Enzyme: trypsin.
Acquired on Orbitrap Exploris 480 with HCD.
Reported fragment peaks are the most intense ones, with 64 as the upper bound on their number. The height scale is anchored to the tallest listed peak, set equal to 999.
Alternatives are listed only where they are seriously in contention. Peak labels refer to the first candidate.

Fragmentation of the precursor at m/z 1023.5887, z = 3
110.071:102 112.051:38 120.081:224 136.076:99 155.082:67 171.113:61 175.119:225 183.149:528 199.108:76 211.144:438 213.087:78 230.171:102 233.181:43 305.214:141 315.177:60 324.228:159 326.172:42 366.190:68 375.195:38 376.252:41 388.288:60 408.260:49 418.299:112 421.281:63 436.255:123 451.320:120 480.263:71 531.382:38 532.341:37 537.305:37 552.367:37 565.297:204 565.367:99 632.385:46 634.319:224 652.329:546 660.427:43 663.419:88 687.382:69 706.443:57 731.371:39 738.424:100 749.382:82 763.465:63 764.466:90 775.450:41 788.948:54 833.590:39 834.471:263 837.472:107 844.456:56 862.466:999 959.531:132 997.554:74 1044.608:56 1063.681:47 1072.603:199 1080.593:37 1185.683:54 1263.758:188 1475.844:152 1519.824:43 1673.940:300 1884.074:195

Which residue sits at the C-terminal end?
That is arginine (R).

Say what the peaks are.
b5 at 862.466 | b3 at 652.329 | int(PI-CO) at 183.149 | int(PI) at 211.144 | y12 at 1673.940 | a5 at 834.471 | y1 at 175.119 | b3-H2O at 634.319 | b2 at 565.297 | b7 at 1072.603 | y14 at 1884.074 | y8 at 1263.758 | int(IPI) at 324.228 | y10 at 1475.844 | intact tag at 305.214 | b1 at 436.255 | y12++ at 837.472 | y10++ at 738.424 | b4 at 749.382 | int(PD) at 213.087 | int(PT) at 199.108 | int(PIPI) at 421.281 | int(PT-CO) at 171.113 | b5-H2O at 844.456 | a7 at 1044.608 | b8 at 1185.683 | y11++ at 788.948 | a1 at 408.260 | y6 at 1063.681 | y8++ at 632.385 | y4 at 833.590 | b4-H2O at 731.371 | y6++ at 532.341 | a2 at 537.305

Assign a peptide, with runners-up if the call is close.
  (tmtpro)-MESPIPILPLPTPDAETEK(tmtpro)LIR (99%)

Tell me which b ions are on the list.
b1, b2, b3, b4, b5, b7 and b8.

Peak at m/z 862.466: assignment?
m/z 862.466 represents b5, namely the first 5 residues (MESPI), charge 1+.